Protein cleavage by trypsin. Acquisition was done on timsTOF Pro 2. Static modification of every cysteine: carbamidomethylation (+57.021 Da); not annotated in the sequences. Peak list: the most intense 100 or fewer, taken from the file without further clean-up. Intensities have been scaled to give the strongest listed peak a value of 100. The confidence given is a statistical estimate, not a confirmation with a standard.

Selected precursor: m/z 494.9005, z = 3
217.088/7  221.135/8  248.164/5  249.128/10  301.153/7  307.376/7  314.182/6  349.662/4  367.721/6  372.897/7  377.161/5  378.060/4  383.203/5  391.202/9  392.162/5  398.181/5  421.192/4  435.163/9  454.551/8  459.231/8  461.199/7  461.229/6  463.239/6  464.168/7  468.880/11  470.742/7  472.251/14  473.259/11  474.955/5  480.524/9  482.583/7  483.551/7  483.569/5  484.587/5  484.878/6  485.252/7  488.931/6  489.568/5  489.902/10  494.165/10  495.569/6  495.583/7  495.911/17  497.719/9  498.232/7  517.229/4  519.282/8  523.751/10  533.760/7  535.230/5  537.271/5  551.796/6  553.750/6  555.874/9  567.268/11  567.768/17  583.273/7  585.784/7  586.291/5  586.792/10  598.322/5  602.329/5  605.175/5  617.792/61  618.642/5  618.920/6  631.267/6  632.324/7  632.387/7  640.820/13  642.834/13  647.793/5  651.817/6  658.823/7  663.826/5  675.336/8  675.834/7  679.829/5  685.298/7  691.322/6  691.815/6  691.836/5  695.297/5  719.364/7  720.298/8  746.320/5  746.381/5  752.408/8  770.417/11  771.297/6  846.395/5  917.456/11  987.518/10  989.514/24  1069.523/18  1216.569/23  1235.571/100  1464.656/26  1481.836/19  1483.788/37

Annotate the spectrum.
y2 (248.164) | y4 (472.251) | y7 (770.417) | y8 (917.456) | y8++ (459.231) | y9++ (523.751) | y10++ (567.268) | y11++ (617.792) | y12++ (691.322) | b2 (249.128) | y7-H2O (752.408) | y10-CH4SO (1069.523) | y11-H2O (1216.569)

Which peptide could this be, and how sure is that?
TFTSEM[Oxidation]GLQSHTK
Est. probability: 0.99
Other candidates: -